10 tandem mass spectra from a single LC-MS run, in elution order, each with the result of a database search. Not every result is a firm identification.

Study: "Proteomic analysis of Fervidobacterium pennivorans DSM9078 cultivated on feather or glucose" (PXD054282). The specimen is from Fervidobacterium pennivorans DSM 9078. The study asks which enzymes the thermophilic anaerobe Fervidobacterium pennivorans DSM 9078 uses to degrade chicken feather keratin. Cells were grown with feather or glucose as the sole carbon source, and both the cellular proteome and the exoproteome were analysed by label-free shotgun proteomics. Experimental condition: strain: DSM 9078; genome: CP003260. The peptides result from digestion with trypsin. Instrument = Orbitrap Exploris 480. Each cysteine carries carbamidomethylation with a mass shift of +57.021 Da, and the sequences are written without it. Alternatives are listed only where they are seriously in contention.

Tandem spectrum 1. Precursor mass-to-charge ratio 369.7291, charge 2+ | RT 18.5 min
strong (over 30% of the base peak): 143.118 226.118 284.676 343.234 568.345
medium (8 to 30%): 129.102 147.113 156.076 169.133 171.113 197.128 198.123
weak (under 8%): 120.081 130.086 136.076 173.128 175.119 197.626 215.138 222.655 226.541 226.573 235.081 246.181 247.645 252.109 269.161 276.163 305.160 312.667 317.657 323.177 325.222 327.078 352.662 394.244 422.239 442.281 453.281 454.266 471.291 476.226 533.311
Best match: AVPQPVK
Assignment confidence: 90%
Precursor error: +0.1 ppm
Fragment assignments: 129.102 y1-18, 130.086 y1-17, 143.118 a2, 147.113 y1, 169.133 int(VP-28), 171.113 b2, 197.128 int(VP), 198.123 int(PQ-28), 226.118 int(PQ), 246.181 y2, 276.163 y5-17(2+), 284.676 y5(2+), 325.222 y3-18, 343.234 y3, 422.239 int(VPQP), 453.281 y4-18, 454.266 y4-17, 471.291 y4, 568.345 y5

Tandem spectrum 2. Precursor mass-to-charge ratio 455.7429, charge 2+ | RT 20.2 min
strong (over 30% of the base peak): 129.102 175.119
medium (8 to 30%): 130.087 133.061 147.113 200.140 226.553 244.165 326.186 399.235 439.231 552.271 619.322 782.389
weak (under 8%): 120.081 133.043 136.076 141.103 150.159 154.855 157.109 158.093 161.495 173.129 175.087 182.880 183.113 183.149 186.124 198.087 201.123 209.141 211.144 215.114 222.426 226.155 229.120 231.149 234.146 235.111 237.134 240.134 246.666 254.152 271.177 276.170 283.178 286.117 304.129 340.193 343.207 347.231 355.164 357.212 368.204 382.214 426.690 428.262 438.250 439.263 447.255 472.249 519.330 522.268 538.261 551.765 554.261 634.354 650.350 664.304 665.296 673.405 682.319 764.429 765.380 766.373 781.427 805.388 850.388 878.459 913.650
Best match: KYFPAER
Assignment confidence: 50%
Fragment assignments: 120.081 Imm-F, 136.076 Imm-Y, 157.109 y1-18, 158.093 y1-17, 175.119 y1, 439.231 b3, 472.249 y4, 619.322 y5, 782.389 y6

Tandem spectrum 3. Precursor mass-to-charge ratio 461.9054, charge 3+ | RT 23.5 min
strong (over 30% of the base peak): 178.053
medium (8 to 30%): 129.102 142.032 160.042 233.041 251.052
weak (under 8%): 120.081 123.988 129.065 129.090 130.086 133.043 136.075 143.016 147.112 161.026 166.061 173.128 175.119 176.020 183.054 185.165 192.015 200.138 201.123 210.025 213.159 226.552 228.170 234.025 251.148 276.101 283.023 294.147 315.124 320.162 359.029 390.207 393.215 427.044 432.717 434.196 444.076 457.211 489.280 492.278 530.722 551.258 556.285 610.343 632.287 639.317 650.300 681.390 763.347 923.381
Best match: VKVEPGAM[Oxidation]VYM[Oxidation]K
Assignment confidence: 90%
Precursor error: +0.4 ppm
Fragment assignments: 129.102 y1-18, 130.086 y1-17, 136.075 Imm-Y, 147.112 y1, 228.170 b2, 294.147 y2, 393.215 y3-64, 457.211 y3, 492.278 y4-64, 639.317 y5-64, 681.390 b7
Apparently also in the isolation window: LVIHCGGCVNTR/3 at m/z 462.56, with 175.119 y1, 213.159 b2, 390.207 y3, 489.280 y4, 763.347 y7, 923.381 y8

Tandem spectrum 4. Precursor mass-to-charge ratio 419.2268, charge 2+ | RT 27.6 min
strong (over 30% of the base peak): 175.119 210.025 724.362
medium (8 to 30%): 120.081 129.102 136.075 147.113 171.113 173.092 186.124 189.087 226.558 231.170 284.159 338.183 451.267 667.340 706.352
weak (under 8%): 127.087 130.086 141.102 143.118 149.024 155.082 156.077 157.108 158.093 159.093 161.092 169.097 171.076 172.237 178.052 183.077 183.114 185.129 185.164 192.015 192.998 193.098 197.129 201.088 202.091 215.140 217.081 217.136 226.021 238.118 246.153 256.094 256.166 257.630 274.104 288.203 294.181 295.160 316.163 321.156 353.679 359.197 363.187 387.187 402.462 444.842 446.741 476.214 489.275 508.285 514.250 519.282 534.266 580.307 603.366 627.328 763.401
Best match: IGSEIYR
Assignment confidence: 95%
Precursor error: -0.2 ppm
Fragment assignments: 136.075 Imm-Y, 143.118 a2, 157.108 y1-18, 158.093 y1-17, 171.113 b2, 175.119 y1, 189.087 int(SE-28), 217.081 int(SE), 256.094 int(GSE-18), 274.104 int(GSE), 321.156 y2-17, 338.183 y2, 353.679 y6-18(2+), 387.187 b4, 451.267 y3, 580.307 y4, 667.340 y5, 706.352 y6-18, 724.362 y6

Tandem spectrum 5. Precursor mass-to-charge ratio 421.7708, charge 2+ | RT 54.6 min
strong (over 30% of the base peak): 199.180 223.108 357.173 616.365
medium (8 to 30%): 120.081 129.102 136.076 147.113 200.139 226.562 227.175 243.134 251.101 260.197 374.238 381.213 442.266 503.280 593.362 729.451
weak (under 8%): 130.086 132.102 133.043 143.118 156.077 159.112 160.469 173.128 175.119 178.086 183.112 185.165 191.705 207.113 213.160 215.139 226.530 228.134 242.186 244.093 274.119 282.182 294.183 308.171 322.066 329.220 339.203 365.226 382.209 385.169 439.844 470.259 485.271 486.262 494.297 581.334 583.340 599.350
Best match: LILENLK
Assignment confidence: 45%
Other possibilities: LLIENIK (confidence 45%)
The I/L forms fit the peaks equally well.
Fragment assignments for the first candidate: 129.102 y1-18, 130.086 y1-17, 147.113 y1, 199.180 a2, 200.139 int(NL-28), 215.139 int(LE-28), 227.175 b2, 228.134 int(NL), 242.186 y2-18, 243.134 int(LE), 244.093 int(EN), 260.197 y2, 357.173 int(LEN), 365.226 y6(2+), 374.238 y3, 470.259 int(ILEN), 485.271 y4-18, 486.262 y4-17, 503.280 y4, 583.340 b5, 616.365 y5, 729.451 y6

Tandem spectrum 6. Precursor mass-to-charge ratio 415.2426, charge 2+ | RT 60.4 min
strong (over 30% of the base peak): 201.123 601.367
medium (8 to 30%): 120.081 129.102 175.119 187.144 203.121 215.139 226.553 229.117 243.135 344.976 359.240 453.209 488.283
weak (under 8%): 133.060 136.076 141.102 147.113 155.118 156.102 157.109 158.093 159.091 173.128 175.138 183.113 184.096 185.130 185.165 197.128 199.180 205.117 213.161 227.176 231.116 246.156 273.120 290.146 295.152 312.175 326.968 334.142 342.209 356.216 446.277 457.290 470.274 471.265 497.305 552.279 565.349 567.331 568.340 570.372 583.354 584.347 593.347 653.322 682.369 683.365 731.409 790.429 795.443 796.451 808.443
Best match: DILEIAR
Assignment confidence: 85%
Precursor error: +0.2 ppm
Fragment assignments: 157.109 y1-18, 158.093 y1-17, 175.119 y1, 185.130 int(IA), 199.180 int(IL-28), 201.123 a2, 215.139 int(LE-28), 227.176 int(IL), 229.117 b2, 243.135 int(LE), 246.156 y2, 356.216 int(ILE), 359.240 y3, 470.274 y4-18, 488.283 y4, 583.354 y5-18, 601.367 y5

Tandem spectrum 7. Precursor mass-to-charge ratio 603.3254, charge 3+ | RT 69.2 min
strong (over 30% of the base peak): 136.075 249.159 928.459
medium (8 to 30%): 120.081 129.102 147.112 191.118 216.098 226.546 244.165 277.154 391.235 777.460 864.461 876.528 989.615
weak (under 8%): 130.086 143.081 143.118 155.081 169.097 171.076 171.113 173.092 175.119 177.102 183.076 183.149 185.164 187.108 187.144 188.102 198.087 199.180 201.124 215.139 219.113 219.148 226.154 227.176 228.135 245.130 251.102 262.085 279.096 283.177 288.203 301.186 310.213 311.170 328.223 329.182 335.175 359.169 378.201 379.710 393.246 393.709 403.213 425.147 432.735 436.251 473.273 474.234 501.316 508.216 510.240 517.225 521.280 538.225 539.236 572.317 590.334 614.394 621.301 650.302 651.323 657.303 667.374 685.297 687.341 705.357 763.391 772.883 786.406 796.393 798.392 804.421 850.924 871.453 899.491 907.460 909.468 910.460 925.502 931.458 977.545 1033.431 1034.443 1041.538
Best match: KRGESEVIIEEFMIK
Assignment confidence: 90%
Precursor error: -0.3 ppm
Fragment assignments: 120.081 Imm-F, 129.102 y1-18, 130.086 y1-17, 147.112 y1, 391.235 y3, 393.709 b7(2+), 521.280 y4-17, 687.341 b6, 786.406 b7, 796.393 y6, 899.491 b8, 909.468 y7

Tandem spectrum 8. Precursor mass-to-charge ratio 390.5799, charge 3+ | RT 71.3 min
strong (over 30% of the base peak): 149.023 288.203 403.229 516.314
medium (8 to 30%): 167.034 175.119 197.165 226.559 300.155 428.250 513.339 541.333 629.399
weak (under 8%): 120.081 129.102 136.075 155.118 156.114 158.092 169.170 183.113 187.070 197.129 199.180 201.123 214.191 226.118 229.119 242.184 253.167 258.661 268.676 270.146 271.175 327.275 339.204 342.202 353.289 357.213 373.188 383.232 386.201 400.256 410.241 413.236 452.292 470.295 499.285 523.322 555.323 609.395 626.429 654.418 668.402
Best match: KIDALILDLR
Assignment confidence: 99%
Precursor error: -0.1 ppm
Fragment assignments: 158.092 y1-17, 175.119 y1, 187.070 int(DA), 201.123 int(ID-28), 214.191 a2, 229.119 int(ID), 242.184 b2, 258.661 y4(2+), 288.203 y2, 300.155 int(IDA), 339.204 b3-18, 342.202 int(ILD), 357.213 b3, 386.201 y3-17, 400.256 a4, 403.229 y3, 410.241 b4-18, 413.236 int(IDAL), 428.250 b4, 499.285 y4-17, 513.339 a5, 516.314 y4, 523.322 b5-18, 541.333 b5, 629.399 y5, 654.418 b6

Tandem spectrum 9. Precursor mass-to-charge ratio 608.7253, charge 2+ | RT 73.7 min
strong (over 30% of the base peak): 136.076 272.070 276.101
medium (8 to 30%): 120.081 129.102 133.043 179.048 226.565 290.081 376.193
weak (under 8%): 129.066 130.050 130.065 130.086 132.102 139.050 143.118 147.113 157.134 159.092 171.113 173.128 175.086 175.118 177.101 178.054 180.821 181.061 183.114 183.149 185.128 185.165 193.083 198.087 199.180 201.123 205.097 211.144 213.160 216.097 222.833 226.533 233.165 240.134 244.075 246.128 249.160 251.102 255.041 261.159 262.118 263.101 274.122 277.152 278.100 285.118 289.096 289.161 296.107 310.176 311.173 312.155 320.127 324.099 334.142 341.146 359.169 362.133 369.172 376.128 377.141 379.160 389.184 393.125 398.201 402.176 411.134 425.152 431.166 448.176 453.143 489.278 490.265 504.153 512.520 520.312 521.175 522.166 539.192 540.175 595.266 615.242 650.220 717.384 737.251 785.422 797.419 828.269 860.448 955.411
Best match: no reliable match

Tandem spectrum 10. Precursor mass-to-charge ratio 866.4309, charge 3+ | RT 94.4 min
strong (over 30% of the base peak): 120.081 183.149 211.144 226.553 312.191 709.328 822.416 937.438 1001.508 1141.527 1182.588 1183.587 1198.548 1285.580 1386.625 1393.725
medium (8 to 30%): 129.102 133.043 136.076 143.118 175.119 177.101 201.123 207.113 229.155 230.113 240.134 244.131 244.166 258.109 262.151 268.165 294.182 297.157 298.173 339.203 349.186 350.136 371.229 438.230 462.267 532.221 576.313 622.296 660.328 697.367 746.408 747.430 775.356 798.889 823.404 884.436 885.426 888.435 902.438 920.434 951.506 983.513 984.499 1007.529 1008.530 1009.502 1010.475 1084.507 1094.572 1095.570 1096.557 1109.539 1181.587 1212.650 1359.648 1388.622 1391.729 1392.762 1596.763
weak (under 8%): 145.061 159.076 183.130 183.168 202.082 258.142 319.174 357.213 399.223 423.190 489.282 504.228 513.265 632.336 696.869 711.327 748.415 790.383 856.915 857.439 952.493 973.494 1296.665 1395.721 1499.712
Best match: not identified